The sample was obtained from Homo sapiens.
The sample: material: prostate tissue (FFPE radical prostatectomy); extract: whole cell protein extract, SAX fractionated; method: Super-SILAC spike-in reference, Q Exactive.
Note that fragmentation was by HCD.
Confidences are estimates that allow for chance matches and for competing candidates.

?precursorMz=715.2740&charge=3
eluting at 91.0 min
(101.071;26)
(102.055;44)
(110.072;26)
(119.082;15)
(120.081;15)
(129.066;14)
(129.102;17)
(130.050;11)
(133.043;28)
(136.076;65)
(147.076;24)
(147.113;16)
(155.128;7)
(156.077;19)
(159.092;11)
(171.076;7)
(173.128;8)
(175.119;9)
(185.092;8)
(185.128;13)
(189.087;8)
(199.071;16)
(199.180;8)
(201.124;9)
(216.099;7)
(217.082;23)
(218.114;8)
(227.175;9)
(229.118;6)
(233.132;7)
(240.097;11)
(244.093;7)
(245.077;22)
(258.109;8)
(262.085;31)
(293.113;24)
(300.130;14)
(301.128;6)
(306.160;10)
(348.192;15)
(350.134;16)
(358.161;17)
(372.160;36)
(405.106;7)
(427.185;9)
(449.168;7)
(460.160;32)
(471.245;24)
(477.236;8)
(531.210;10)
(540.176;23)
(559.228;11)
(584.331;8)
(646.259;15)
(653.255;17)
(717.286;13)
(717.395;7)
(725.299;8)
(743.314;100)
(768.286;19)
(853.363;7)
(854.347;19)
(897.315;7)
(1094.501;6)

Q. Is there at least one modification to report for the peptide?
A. Yes, the peptide bears carbamidomethylation on C2, carbamidomethylation on C8 and carbamidomethylation on C15.

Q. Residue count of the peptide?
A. Peptide length = 18 residues.

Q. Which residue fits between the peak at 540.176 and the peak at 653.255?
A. Observed difference: 113.079. Matching residue: leucine or isoleucine (L/I). Residue mass: 113.084.

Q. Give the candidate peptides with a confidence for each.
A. TC[+57.0215]YDIDEC[+57.0215]SEQPSVC[+57.0215]GSH - 99%

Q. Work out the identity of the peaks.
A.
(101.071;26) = imm. Q
(102.055;44) = imm. E
(110.072;26) = imm. H
(119.082;15) = ?
(120.081;15) = ?
(129.066;14) = ?
(129.102;17) = ?
(130.050;11) = ?
(133.043;28) = imm. C(cam)
(136.076;65) = imm. Y
(147.076;24) = ?
(147.113;16) = ?
(155.128;7) = ?
(156.077;19) = y1
(159.092;11) = ?
(171.076;7) = ?
(173.128;8) = ?
(175.119;9) = ?
(185.092;8) = internal PS
(185.128;13) = ?
(189.087;8) = internal SE-CO
(199.071;16) = internal SE-H2O
(199.180;8) = ?
(201.124;9) = internal DI-CO
(216.099;7) = ?
(217.082;23) = internal SE
(218.114;8) = ?
(227.175;9) = ?
(229.118;6) = internal DI
(233.132;7) = ?
(240.097;11) = internal EQ-H2O
(244.093;7) = ?
(245.077;22) = internal DE
(258.109;8) = internal EQ
(262.085;31) = b2
(293.113;24) = ?
(300.130;14) = y3
(301.128;6) = ?
(306.160;10) = ?
(348.192;15) = ?
(350.134;16) = ?
(358.161;17) = internal IDE
(372.160;36) = y7 2+
(405.106;7) = internal DEC[+57.0215]
(427.185;9) = y8-H2O 2+
(449.168;7) = ?
(460.160;32) = y4
(471.245;24) = ?
(477.236;8) = ?
(531.210;10) = ?
(540.176;23) = b4
(559.228;11) = y5
(584.331;8) = ?
(646.259;15) = y6
(653.255;17) = b5
(717.286;13) = ?
(717.395;7) = ?
(725.299;8) = y7-H2O
(743.314;100) = y7
(768.286;19) = b6
(853.363;7) = y8-H2O
(854.347;19) = y8-NH3
(897.315;7) = ?
(1094.501;6) = ?

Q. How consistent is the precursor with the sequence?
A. We calculate m/z 715.2716, so the error is +3.4 ppm.